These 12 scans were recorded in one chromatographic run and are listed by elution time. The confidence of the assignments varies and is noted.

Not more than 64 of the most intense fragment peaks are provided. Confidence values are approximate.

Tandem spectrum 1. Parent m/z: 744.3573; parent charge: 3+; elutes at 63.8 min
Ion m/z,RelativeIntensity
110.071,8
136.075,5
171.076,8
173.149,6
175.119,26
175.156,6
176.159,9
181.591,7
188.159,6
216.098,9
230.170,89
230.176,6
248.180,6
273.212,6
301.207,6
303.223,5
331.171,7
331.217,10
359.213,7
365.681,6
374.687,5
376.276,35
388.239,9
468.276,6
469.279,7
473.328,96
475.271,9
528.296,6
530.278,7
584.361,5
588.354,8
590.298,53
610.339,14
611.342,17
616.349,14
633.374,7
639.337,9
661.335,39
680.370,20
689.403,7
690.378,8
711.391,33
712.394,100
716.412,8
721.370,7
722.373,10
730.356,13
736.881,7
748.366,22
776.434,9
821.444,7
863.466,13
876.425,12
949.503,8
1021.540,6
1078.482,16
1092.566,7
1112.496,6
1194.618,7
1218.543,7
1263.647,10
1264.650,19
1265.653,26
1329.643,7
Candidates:
- (tmt)-ASSDASQSDASMSSSEPK(tmt) as its M+1 isotope [high]
Fragment assignments: 230.170 intact tag, 273.212 a1, 301.207 b1, 376.276 y1, 388.239 b2, 473.328 y2, 475.271 b3, 584.361 y3-H2O, 590.298 b4, 661.335 b5, 689.403 y4, 730.356 b6-H2O, 748.366 b6, 776.434 y5, 863.466 y6, 876.425 b7, 1078.482 b9, 1218.543 b11-H2O

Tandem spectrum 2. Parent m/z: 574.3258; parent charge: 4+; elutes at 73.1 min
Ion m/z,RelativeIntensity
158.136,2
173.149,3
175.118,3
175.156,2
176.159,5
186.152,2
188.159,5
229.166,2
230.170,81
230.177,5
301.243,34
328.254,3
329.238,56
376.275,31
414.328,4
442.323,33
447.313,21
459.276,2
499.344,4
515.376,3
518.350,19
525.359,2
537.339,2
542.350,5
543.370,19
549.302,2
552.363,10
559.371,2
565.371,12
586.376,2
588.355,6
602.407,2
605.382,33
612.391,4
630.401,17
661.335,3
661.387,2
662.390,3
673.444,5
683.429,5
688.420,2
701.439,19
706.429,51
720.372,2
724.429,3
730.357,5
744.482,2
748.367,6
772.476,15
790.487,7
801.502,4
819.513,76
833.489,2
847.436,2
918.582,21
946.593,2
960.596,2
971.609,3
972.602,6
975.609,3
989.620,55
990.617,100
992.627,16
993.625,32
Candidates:
- (tmt)-TQN(deam)SSVSTSVQK(tmt)PDK(tmt) [fairly high]
Fragment assignments: 230.170 intact tag, 376.275 y1, 459.276 b2, 537.339 y5²⁺, 588.355 y3, 661.335 b4, 720.372 a5, 724.429 y9²⁺, 730.357 b5-H2O, 748.367 b5, 847.436 b6

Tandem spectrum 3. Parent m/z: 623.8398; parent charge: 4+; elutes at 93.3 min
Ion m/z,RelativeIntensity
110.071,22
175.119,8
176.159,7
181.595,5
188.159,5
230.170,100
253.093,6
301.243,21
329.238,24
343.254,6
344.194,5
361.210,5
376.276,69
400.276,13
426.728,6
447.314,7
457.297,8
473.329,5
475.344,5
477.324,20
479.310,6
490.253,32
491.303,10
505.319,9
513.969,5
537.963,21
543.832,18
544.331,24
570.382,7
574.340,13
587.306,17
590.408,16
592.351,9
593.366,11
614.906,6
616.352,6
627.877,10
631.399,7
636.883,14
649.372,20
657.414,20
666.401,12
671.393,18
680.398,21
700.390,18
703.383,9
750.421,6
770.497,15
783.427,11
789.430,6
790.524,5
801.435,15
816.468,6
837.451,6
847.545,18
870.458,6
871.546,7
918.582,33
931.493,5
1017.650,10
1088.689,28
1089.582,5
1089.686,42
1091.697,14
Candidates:
- (tmt)-GALK(tmt)EEVSSHDLEM(ox)DK(tmt) as its M+1 isotope [high]
Fragment assignments: 110.071 imm H, 230.170 intact tag, 376.276 y1, 479.310 b5²⁺, 491.303 y2, 537.963 b11³⁺, 543.832 b6²⁺, 544.331 b6²⁺ 13C, 574.340 y3-CH4SO, 593.366 b7²⁺, 616.352 K(tmt)EE internal, 627.877 b8-H2O²⁺, 636.883 b8²⁺, 671.393 b9-H2O²⁺, 680.398 b9²⁺, 703.383 y4-CH4SO, 816.468 y5-CH4SO, 931.493 y6-CH4SO

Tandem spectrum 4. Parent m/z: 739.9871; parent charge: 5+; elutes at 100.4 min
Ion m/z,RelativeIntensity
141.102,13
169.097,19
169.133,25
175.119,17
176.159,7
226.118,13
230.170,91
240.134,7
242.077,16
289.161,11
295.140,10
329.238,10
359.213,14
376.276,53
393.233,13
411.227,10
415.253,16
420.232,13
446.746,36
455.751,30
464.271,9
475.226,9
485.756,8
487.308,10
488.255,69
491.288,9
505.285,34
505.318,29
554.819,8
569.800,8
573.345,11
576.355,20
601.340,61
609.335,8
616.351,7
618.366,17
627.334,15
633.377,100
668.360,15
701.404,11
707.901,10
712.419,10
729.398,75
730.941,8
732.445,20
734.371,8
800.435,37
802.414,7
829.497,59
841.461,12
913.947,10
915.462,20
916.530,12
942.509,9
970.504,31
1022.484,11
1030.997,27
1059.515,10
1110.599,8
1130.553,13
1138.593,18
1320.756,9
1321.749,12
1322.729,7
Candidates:
- (tmt)-EELQAN(deam)GSAPAADK(tmt)EEPAPAGSGAASPVGAEK(tmt) as its M+1 isotope [fairly high]
Fragment assignments: 141.102 AP-CO internal, 169.097 AP internal, 226.118 PAG internal, 230.170 intact tag, 240.134 APA internal, 359.213 b1, 376.276 y1, 415.253 y6²⁺, 487.308 y2-H2O, 488.255 b2, 505.318 y2, 573.345 a3, 576.355 y3, 601.340 b3, 616.351 y4-NH3, 633.377 y4, 701.404 a4, 712.419 PAADK(tmt) internal, 729.398 b4, 732.445 y5, 800.435 b5, 829.497 y6, 841.461 PAADK(tmt)E internal, 915.462 b6, 916.530 y7, 1059.515 b8, 1130.553 b9

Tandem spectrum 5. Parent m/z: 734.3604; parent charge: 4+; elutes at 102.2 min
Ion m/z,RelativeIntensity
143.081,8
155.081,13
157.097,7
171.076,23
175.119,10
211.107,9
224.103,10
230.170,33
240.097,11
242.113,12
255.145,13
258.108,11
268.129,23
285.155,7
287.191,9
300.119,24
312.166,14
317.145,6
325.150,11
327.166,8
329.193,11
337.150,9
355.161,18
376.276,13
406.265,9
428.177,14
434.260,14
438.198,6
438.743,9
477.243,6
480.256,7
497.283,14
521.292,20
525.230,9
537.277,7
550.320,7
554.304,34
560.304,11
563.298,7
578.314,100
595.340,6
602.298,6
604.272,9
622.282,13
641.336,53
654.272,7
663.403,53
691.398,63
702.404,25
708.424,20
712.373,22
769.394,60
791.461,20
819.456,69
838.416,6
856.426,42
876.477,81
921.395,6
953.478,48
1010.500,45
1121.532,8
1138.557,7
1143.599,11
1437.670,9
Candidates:
- (tmt)-GFSGLQGPP(ox)GPP(ox)GSP(ox)GEQGPSGASGPAGPR [medium]
Fragment assignments: 143.081 P(ox)G-CO internal, 155.081 GP internal, 171.076 P(ox)G internal, 175.119 y1, 211.107 PP(ox) internal, 224.103 GPS-H2O internal, 230.170 intact tag, 240.097 EQ-H2O internal, 242.113 GPS internal, 255.145 y2-NH3, 258.108 EQ internal, 268.129 GPP(ox) internal, 287.191 b1, 300.119 P(ox)GE internal, 312.166 y3-NH3, 325.150 GPP(ox)G internal, 329.193 y3, 355.161 PP(ox)GS internal, 406.265 a2, 428.177 P(ox)GEQ internal, 434.260 b2, 438.198 P(ox)GPP(ox)G internal, 477.243 y11²⁺, 480.256 y5-NH3, 497.283 y5, 521.292 b3, 525.230 P(ox)GPP(ox)GS internal, 537.277 y6-NH3, 550.320 a4, 554.304 y6, 560.304 b4-H2O, 578.314 b4, 641.336 y7, 663.403 a5, 691.398 b5, 712.373 y8, 769.394 y9, 791.461 a6, 819.456 b6, 838.416 y10-H2O, 856.426 y10, 876.477 b7, 953.478 y11, 1010.500 y12, 1121.532 y13-NH3, 1138.557 y13, 1143.599 b10, 1437.670 y16

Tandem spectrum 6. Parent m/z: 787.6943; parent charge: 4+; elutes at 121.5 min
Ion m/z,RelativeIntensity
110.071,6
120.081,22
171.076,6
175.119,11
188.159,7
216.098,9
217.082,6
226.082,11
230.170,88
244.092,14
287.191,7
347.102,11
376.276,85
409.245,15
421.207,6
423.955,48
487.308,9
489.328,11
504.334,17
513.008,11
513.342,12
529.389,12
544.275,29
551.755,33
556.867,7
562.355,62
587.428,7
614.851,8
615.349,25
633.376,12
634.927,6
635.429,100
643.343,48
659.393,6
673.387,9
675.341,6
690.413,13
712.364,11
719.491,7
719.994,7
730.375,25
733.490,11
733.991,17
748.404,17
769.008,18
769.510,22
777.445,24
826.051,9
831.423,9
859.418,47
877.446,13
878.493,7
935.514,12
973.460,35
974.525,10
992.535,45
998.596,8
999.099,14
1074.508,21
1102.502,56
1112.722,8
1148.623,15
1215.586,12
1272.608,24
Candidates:
- (tmt)-K(tmt)LK(tmt)PDPVALC(cam)ADFQEDEQK(tmt) [high]
Fragment assignments: 120.081 imm F, 230.170 intact tag, 347.102 C(cam)AD internal, 376.276 y1, 423.955 b5³⁺, 487.308 y2-NH3, 489.328 b7³⁺, 504.334 y2, 513.008 b8³⁺, 513.342 b8³⁺ 13C, 529.389 b3²⁺, 587.428 b1, 633.376 y3, 635.429 b5²⁺, 733.490 b7²⁺, 733.991 b7²⁺ 13C, 748.404 y4, 769.008 b8²⁺, 769.510 b8²⁺ 13C, 877.446 y5, 998.596 b12²⁺, 999.099 b12²⁺ 13C

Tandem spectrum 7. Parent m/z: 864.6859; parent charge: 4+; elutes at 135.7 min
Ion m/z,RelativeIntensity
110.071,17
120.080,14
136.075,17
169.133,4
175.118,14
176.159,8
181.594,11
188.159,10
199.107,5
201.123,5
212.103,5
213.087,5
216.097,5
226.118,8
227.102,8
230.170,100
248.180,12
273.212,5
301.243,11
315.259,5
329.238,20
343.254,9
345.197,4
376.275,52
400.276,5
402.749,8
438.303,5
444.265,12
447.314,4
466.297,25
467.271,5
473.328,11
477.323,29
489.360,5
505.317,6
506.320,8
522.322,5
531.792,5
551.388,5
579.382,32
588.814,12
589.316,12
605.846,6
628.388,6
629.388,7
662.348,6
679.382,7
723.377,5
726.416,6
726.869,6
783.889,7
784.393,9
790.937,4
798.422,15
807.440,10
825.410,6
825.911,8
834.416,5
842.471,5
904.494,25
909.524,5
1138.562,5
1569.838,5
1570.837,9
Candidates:
- (tmt)-VHLPQEENFENTLYFNSASTPGASDTK(tmt) as its M+1 isotope [high]
Fragment assignments: 110.071 imm H, 120.080 imm F, 136.075 imm Y, 199.107 TP internal, 216.097 NT internal, 226.118 PQ internal, 230.170 intact tag, 301.243 a1, 329.238 b1, 376.275 y1, 402.749 b5²⁺, 438.303 a2, 466.297 b2, 467.271 b6²⁺, 477.323 y2, 531.792 b7²⁺, 551.388 a3, 579.382 b3, 588.814 b8²⁺, 589.316 b8²⁺ 13C, 662.348 b9²⁺, 679.382 y4, 726.869 b10²⁺, 783.889 b11²⁺, 784.393 b11²⁺ 13C, 807.440 y6, 825.410 b12-H2O²⁺, 825.911 b12-H2O²⁺ 13C, 834.416 b12²⁺, 904.494 y7

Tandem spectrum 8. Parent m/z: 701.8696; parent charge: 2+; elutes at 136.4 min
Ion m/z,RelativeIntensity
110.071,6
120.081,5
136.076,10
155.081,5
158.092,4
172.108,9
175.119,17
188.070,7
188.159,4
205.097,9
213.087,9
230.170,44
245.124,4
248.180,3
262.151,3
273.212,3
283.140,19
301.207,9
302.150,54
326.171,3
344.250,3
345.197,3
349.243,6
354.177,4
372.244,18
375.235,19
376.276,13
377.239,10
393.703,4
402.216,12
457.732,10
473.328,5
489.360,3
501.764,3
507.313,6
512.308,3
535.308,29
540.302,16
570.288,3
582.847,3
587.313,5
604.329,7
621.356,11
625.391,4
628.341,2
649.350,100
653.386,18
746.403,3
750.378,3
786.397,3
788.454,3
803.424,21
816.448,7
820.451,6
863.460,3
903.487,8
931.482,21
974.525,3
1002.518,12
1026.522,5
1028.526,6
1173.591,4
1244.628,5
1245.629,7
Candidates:
- (tmt)-AAYNPGQAVPW [high]
Fragment assignments: 136.076 imm Y, 155.081 PG internal, 205.097 y1, 230.170 intact tag, 273.212 a1, 283.140 PGQ internal, 301.207 b1, 302.150 y2, 344.250 a2, 354.177 PGQA internal, 372.244 b2, 507.313 a3, 535.308 b3, 621.356 a4, 649.350 b4, 746.403 b5, 786.397 b6-NH3, 803.424 b6, 903.487 a7, 931.482 b7, 974.525 a8, 1002.518 b8

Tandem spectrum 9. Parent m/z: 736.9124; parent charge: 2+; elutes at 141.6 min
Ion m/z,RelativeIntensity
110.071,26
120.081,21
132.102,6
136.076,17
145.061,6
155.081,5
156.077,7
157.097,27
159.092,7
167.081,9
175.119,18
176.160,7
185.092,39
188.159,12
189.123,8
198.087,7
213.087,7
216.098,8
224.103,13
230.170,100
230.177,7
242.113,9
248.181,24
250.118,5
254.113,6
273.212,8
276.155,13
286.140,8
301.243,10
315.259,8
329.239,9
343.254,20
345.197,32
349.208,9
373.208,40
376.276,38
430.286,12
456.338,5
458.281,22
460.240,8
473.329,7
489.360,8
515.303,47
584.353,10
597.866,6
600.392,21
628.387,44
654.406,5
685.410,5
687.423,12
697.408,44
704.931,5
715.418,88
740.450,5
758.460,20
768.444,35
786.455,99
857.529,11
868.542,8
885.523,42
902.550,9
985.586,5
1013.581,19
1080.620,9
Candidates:
- (tmt)-DLGLSAVQSPSGL [high]
Fragment assignments: 132.102 y1, 145.061 SG internal, 157.097 SP-CO internal, 167.081 SP-H2O internal, 185.092 SP internal, 189.123 y2, 198.087 QS-H2O internal, 216.098 QS internal, 224.103 PSG-H2O internal, 230.170 intact tag, 242.113 PSG internal, 276.155 y3, 345.197 b1, 373.208 y4, 430.286 a2, 458.281 b2, 460.240 y5, 515.303 b3, 600.392 a4, 628.387 b4, 687.423 a5, 697.408 b5-H2O, 715.418 b5, 758.460 a6, 768.444 b6-H2O, 786.455 b6, 857.529 a7, 885.523 b7, 985.586 a8, 1013.581 b8

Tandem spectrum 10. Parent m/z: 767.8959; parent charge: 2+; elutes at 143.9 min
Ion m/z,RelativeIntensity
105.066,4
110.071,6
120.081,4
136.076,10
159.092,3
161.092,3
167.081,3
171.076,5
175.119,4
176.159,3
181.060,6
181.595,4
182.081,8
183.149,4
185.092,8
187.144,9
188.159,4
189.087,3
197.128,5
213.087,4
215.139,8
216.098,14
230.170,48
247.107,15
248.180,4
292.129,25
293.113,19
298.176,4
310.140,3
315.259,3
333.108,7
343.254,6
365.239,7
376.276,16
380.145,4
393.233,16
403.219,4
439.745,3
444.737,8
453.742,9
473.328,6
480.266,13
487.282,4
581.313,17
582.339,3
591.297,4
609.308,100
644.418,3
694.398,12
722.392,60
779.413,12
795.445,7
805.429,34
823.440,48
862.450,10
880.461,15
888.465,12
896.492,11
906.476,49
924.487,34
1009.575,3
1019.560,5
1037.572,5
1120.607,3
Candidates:
- (tmt)-YSELTTLTSQY [high]
Fragment assignments: 136.076 imm Y, 161.092 TS-CO internal, 171.076 TS-H2O internal, 182.081 y1, 187.144 LT-CO internal, 189.087 TS internal, 197.128 LT-H2O internal, 215.139 LT internal, 216.098 SQ internal, 230.170 intact tag, 292.129 y2-H2O, 293.113 y2-NH3, 310.140 y2, 365.239 a1, 380.145 y3-NH3, 393.233 b1, 403.219 TLTS internal, 480.266 b2, 581.313 a3, 591.297 b3-H2O, 609.308 b3, 694.398 a4, 722.392 b4, 795.445 a5, 805.429 b5-H2O, 823.440 b5, 896.492 a6, 906.476 b6-H2O, 924.487 b6, 1009.575 a7, 1019.560 b7-H2O, 1037.572 b7, 1120.607 b8-H2O

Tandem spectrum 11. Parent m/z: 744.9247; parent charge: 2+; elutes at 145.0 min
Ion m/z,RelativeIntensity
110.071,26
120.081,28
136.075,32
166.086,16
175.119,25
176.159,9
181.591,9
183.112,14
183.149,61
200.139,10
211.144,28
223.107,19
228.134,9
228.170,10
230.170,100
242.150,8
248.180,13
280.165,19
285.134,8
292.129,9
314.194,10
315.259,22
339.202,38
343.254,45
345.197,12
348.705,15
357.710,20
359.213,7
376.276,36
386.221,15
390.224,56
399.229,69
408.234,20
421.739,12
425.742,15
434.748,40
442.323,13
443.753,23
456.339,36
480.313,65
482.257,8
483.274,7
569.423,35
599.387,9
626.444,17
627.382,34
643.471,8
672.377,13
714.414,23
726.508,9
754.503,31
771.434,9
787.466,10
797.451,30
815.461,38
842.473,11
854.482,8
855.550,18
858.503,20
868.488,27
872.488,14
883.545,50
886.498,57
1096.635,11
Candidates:
- (tmt)-IHFSTAPIQVF [high]
Fragment assignments: 110.071 imm H, 120.081 imm F, 166.086 y1, 230.170 intact tag, 315.259 a1, 339.202 PIQ internal, 343.254 b1, 399.229 b5-H2O²⁺, 408.234 b5²⁺, 434.748 b6-H2O²⁺, 443.753 b6²⁺, 480.313 b2, 483.274 b7-H2O²⁺, 599.387 a3, 627.382 b3, 714.414 b4, 787.466 a5, 797.451 b5-H2O, 815.461 b5, 858.503 a6, 868.488 b6-H2O, 886.498 b6, 1096.635 b8

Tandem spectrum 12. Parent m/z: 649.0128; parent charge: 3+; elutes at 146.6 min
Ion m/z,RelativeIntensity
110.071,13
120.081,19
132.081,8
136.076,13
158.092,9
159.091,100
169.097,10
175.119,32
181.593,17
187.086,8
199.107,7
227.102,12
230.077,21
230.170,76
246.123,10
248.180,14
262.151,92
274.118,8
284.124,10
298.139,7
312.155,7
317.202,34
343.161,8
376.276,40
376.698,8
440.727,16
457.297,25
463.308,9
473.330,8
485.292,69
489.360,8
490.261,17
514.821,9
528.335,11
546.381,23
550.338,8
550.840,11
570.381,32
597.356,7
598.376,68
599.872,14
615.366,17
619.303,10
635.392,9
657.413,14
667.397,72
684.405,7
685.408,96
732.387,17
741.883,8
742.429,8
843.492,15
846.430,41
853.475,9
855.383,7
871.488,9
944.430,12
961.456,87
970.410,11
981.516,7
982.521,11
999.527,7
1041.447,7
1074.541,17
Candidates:
- (tmt)-SPAISWIN(deam)NLELDSR [fairly high]
Fragment assignments: 158.092 y1-NH3, 159.091 imm W, 169.097 PA internal, 175.119 y1, 230.077 N(deam)N internal, 230.170 intact tag, 246.123 SW-CO internal, 262.151 y2, 274.118 SW internal, 317.202 b1, 343.161 IN(deam)N internal, 457.297 a3, 485.292 b3, 490.261 y4, 570.381 a4, 598.376 b4, 619.303 y5, 657.413 a5, 667.397 b5-H2O, 685.408 b5, 732.387 y6, 843.492 a6, 846.430 y7, 853.475 b6-H2O, 871.488 b6, 944.430 y8-NH3, 961.456 y8, 1074.541 y9

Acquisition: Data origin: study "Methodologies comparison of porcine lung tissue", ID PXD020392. Sample from Sus scrofa domesticus. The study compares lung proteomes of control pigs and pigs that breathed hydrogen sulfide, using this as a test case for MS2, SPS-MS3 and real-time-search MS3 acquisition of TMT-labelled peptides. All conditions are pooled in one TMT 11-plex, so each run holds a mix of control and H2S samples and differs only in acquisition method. Sample details: material: lung tissue; tmt mix: control and hydrogen sulfide inhalation lung samples; fraction: fraction 4. Enzyme used for proteolysis: trypsin. Recorded with HCD fragmentation (instrument: Orbitrap Fusion Lumos).